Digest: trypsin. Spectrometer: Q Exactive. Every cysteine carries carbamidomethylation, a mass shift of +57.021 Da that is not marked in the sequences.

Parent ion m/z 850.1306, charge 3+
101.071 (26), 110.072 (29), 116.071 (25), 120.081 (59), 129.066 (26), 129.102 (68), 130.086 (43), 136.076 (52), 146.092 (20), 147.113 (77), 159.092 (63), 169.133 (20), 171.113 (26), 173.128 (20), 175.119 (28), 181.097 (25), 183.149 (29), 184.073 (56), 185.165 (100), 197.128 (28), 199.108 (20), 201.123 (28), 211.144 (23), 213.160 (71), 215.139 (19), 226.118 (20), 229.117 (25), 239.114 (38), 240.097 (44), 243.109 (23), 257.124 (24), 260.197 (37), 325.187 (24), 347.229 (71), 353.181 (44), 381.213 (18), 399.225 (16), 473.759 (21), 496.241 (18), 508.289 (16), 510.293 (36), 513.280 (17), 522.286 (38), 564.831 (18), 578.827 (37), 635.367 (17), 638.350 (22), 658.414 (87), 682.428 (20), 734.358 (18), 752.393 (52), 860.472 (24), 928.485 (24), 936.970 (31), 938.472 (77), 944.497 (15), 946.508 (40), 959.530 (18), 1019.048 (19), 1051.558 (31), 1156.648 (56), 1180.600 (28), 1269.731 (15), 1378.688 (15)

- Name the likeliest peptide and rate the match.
  LVANPLHNSPLLVELWNQYSLK - 0.99

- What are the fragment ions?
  [(147.113, "y1"), (260.197, "y2"), (347.229, "y3"), (510.293, "y4"), (638.350, "y5"), (752.393, "y6"), (938.472, "y7"), (1051.558, "y8"), (1180.600, "y9"), (213.160, "b2"), (946.508, "b9"), (473.759, "b9^2"), (522.286, "b10^2"), (1156.648, "b11"), (578.827, "b11^2"), (1269.731, "b12"), (635.367, "b12^2"), (129.102, "y1-H2O"), (130.086, "y1-NH3"), (1019.048, "y17-NH3^2"), (381.213, "b4-NH3"), (513.280, "b10-H2O^2"), (185.165, "a2"), (171.113, "internal-VA"), (173.128, "internal-SL-CO"), (183.149, "internal-PL-CO"), (201.123, "internal-SL"), (211.144, "internal-PL"), (229.117, "internal-VE"), (243.109, "internal-NQ"), (325.187, "internal-NPL"), (101.071, "Q immonium"), (110.072, "H immonium"), (136.076, "Y immonium"), (159.092, "W immonium")]

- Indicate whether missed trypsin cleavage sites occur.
  Zero missed sites.

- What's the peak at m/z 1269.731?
  m/z 1269.731 is labelled b12, which refers to the first 12 residues (LVANPLHNSPLL), charge 1+.